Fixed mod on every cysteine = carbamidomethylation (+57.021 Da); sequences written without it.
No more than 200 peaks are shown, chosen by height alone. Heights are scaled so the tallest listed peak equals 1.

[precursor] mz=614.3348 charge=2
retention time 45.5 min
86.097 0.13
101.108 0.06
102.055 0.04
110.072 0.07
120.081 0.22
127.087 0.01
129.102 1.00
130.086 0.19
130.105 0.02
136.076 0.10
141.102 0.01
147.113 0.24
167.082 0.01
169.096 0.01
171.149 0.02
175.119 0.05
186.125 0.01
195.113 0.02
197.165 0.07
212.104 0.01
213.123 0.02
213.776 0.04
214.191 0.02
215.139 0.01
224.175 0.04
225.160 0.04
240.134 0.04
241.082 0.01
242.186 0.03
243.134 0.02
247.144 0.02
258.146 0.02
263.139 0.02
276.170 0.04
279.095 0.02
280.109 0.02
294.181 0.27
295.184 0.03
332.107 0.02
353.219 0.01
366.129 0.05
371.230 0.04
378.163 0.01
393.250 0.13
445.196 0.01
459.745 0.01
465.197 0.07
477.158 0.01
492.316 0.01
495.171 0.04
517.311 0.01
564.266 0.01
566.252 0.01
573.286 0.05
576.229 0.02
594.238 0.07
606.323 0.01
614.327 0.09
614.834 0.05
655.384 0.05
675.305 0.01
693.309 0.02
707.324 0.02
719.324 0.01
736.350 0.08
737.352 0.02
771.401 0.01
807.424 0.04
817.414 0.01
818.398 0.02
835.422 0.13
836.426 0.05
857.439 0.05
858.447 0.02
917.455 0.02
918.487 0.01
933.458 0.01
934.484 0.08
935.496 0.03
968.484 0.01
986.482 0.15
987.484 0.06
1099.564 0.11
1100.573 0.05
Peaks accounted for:
* 147.11 = y1
* 294.18 = y2
* 393.25 = y3
* 492.32 = y4
* 655.38 = y5
* 857.44 = y7
* 986.48 = y8
* 1099.56 = y9
* 242.19 = b2
* 371.23 = b3
* 573.29 = b5
* 736.35 = b6
* 835.42 = b7
* 934.48 = b8
* 129.10 = y1-H2O
* 130.09 = y1-NH3
* 276.17 = y2-H2O
* 224.18 = b2-H2O
* 225.16 = b2-NH3
* 353.22 = b3-H2O
* 719.32 = b6-NH3
* 817.41 = b7-H2O
* 818.40 = b7-NH3
* 917.46 = b8-NH3
* 101.11 = a1
* 214.19 = a2
* 807.42 = a7
* 215.14 = internal LE-CO
* 243.13 = internal LE
* 247.14 = internal VF
* 263.14 = internal YV
* 279.10 = internal DY
* 332.11 = internal ESD
* 366.13 = internal SDY
* 378.16 = internal DYV
* 445.20 = internal LESD
* 465.20 = internal SDYV
* 495.17 = internal ESDY
* 86.10 = immonium L/I
* 102.06 = immonium E
* 120.08 = immonium F
* 136.08 = immonium Y
* 130.11 = y1-H2O iso1
* 295.18 = y2 iso1
* 737.35 = b6 iso1
* 836.43 = b7 iso1
* 858.45 = y7 iso1
* 935.50 = b8 iso1
* 987.48 = y8 iso1
* 1100.57 = y9 iso1
Candidates, best first: {"KLESDYVVFK": "99%"}
PTMs: none | Elemental formula: C58H90N12O17 | Calculated mass: 1226.6547 Da | Bond coverage: 8 of 9 | Protein match: ADF-H domain-containing protein (DPMN_093834, A0A9D4R1D6) | Taxon: Dreissena polymorpha | Measured neutral mass: 1226.655 Da | Stretches of unproven order: S4-D5

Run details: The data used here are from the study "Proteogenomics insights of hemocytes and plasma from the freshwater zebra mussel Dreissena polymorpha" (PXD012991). organism=Dreissena polymorpha. Proteins were cut into peptides with trypsin. Data were collected on Q Exactive.